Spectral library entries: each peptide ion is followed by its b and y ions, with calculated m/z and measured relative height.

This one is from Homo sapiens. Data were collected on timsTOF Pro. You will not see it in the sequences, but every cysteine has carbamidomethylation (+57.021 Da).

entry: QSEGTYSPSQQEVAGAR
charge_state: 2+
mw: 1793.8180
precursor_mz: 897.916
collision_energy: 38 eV
msms:
  216.098: 68  # b2
  303.178: 39  # y3
  374.215: 59  # y4
  402.162: 95  # b4
  473.283: 65  # y5
  503.210: 48  # b5
  602.326: 49  # y6
  666.273: 58  # b6
  730.384: 94  # y7
  753.305: 59  # b7
  858.443: 27  # y8
  945.475: 57  # y9
  1042.528: 100  # y10
  1129.560: 87  # y11
  1193.507: 49  # b11
  1292.623: 31  # y12
  1393.671: 57  # y13
  1450.692: 11  # y14

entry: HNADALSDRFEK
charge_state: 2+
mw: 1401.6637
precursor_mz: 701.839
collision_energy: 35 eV
msms:
  252.109: 71  # b2
  423.224: 48  # y3
  438.173: 52  # b4
  579.325: 65  # y4
  709.326: 47  # b7
  781.384: 100  # y6
  894.468: 40  # y7
  965.505: 10  # y8
  1151.569: 24  # y10
  1265.612: 42  # y11

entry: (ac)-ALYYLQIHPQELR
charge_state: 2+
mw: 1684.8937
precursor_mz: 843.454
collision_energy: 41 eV
msms:
  227.139: 69  # b2
  390.202: 100  # b3
  545.304: 28  # y4
  553.266: 43  # b4
  642.357: 75  # y5
  666.350: 58  # b5
  779.416: 11  # y6
  892.500: 16  # y7
  907.492: 24  # b7
  1020.559: 72  # y8
  1044.551: 53  # b8
  1133.643: 80  # y9
  1141.604: 55  # b9
  1269.663: 31  # b10

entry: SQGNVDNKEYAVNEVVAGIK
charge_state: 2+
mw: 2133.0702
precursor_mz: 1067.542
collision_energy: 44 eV
msms:
  388.255: 100  # y4
  486.231: 100  # b5
  487.324: 36  # y5
  586.392: 96  # y6
  601.258: 65  # b6
  715.301: 36  # b7
  715.435: 45  # y7
  843.396: 61  # b8
  928.546: 57  # y9
  972.438: 68  # b9
  999.583: 16  # y10
  1135.501: 54  # b10
  1162.647: 32  # y11
  1291.689: 49  # y12

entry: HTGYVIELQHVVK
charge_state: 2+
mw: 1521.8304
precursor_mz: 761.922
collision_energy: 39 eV
msms:
  239.114: 69  # b2
  246.181: 33  # y2
  296.135: 19  # b3
  345.250: 42  # y3
  459.199: 82  # b4
  482.309: 56  # y4
  558.267: 100  # b5
  610.367: 36  # y5
  671.351: 28  # b6
  723.451: 28  # y6
  800.394: 46  # b7
  852.494: 48  # y7
  913.478: 42  # b8
  965.578: 31  # y8
  1041.536: 39  # b9
  1064.646: 52  # y9
  1178.595: 37  # b10
  1227.710: 40  # y10
  1277.664: 75  # b11
  1284.731: 45  # y11
  1385.779: 27  # y12

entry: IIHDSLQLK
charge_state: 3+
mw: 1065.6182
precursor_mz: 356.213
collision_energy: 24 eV
msms:
  260.197: 55  # y2
  364.234: 68  # b3
  388.255: 34  # y3
  420.732: 100  # y7^2
  477.274: 82  # y8^2
  479.261: 67  # b4
  501.340: 26  # y4
  566.293: 25  # b5
  588.372: 46  # y5
  703.398: 65  # y6

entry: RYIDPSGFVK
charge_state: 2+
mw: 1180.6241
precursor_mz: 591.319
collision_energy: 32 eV
msms:
  246.181: 10  # y2
  320.172: 23  # b2
  393.250: 17  # y3
  433.256: 19  # b3
  450.271: 14  # y4
  537.303: 16  # y5
  548.283: 100  # b4
  634.356: 62  # y6
  645.336: 13  # b5
  732.367: 13  # b6
  749.383: 8  # y7
  789.389: 75  # b7
  862.467: 11  # y8
  936.457: 30  # b8
  1025.530: 15  # y9
  1035.526: 20  # b9

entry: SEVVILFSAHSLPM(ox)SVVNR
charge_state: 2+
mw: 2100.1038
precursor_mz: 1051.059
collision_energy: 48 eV
msms:
  316.150: 100  # b3
  388.230: 80  # y3
  415.219: 74  # b4
  528.303: 74  # b5
  818.419: 80  # y7
  1018.535: 54  # y9
  1155.594: 78  # y10
  1313.663: 17  # y12

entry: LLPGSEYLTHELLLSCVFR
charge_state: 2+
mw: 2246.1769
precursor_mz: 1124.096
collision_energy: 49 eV
msms:
  468.282: 58  # b5
  581.286: 100  # y4
  668.318: 41  # y5
  760.388: 65  # b7
  781.403: 50  # y6
  873.472: 31  # b8
  894.487: 56  # y7
  1007.571: 60  # y8
  1136.613: 12  # y9
  1240.621: 60  # b11
  1273.672: 12  # y10
  1374.720: 31  # y11
  1487.804: 74  # y12

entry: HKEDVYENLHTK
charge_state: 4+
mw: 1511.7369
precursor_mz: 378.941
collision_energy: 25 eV
msms:
  255.619: 100  # b4^2
  266.161: 68  # b2
  385.219: 59  # y3
  395.204: 49  # b3
  498.303: 28  # y4
  510.231: 61  # b4
  609.299: 35  # b5
  612.346: 65  # y5
  741.389: 35  # y6
  772.362: 36  # b6
  901.405: 18  # b7
  904.452: 10  # y7